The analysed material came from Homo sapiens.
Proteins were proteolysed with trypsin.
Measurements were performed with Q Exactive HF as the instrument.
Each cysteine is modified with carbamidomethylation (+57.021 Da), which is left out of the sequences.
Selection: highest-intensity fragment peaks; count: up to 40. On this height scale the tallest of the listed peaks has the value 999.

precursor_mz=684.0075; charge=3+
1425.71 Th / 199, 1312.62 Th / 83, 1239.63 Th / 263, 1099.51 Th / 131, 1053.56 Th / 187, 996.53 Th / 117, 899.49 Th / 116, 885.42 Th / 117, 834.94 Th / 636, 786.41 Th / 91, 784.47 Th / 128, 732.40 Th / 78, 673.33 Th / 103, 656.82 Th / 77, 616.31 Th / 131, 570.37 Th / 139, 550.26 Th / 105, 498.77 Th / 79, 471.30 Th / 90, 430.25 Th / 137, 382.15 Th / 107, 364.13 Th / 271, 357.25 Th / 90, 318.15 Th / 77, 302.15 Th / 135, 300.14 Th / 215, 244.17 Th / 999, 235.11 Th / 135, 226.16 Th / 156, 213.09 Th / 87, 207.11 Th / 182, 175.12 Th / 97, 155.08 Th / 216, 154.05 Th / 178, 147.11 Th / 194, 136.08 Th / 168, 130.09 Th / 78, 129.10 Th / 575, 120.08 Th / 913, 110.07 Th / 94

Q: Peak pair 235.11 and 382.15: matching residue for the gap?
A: The step is 147.04; methionine (M) with oxidation has residue mass 147.04 and matches it.

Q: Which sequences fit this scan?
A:
1. FSM(+15.99)PGFKGEGPDVDVNLPK 0.99

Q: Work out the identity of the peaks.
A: 120.08 is imm. F; 129.10 is y1-18; 130.09 is y1-17; 147.11 is y1; 155.08 is int. PG; 207.11 is a2; 213.09 is int. PD; 226.16 is y2-18; 235.11 is b2; 244.17 is y2; 302.15 is int. PGF; 318.15 is b3-64; 357.25 is y3; 364.13 is b3-18; 382.15 is b3; 430.25 is int. PGFK; 471.30 is y4; 498.77 is y9^2; 570.37 is y5; 616.31 is int. PGFKGE; 784.47 is y7; 786.41 is y15^2; 834.94 is y16^2; 899.49 is y8; 1053.56 is y10; 1239.63 is y12

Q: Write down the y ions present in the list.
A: y1, y2, y3, y4, y5, y7, y8, y9, y10, y12, y15 and y16.